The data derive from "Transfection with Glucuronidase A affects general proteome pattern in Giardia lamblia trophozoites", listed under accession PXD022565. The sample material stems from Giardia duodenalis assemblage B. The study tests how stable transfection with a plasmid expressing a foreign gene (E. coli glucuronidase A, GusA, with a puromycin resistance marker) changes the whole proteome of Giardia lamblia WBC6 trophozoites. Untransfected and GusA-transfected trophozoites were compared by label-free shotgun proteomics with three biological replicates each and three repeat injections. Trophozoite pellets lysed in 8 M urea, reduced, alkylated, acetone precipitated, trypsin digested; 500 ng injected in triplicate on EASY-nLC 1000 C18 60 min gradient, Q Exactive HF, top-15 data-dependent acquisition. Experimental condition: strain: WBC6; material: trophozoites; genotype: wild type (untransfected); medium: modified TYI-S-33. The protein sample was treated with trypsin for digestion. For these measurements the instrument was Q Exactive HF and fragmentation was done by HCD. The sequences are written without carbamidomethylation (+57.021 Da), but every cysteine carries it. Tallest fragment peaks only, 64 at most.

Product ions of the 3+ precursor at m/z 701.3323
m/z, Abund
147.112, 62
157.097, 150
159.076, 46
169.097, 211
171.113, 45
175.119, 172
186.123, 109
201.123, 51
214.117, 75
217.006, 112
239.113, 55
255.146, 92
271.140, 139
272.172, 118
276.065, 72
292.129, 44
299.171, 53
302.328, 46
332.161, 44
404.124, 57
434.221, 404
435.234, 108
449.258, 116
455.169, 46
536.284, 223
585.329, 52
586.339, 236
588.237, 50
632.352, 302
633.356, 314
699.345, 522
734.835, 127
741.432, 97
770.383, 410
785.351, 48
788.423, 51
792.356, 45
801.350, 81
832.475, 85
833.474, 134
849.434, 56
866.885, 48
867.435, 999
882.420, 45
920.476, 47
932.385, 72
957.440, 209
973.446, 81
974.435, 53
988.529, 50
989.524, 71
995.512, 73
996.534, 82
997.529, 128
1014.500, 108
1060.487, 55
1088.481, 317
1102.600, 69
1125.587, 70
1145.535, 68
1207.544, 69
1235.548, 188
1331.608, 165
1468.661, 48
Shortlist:
1. GVNVYTHGEMFPAYTYPR, 0.99
Modified residues: none | Elemental formula: C97H136N24O27S | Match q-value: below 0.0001 | Measured neutral mass: 2100.975 Da | Residues the ladder does not order: G1-V2, Y5-T6, G8-E9
Fragment annotation:
m/z 175.12: y1
m/z 272.17: y2
m/z 435.23: y3
m/z 536.28: y4
m/z 699.35: y5
m/z 770.38: y6
m/z 867.44: y7
m/z 434.22: y7^2
m/z 1014.50: y8
m/z 1145.54: y9
m/z 1331.61: y11
m/z 1468.66: y12
m/z 734.84: y12^2
m/z 866.89: y14^2
m/z 973.45: y16^2
m/z 157.10: b2
m/z 271.14: b3
m/z 957.44: b9
m/z 1088.48: b10
m/z 1235.55: b11
m/z 255.15: y2-NH3
m/z 1060.49: a10
m/z 169.10: internal-PA
m/z 186.12: internal-VN-CO
m/z 214.12: internal-VN
m/z 239.11: internal-TH
m/z 332.16: internal-PAY
m/z 455.17: internal-HGEM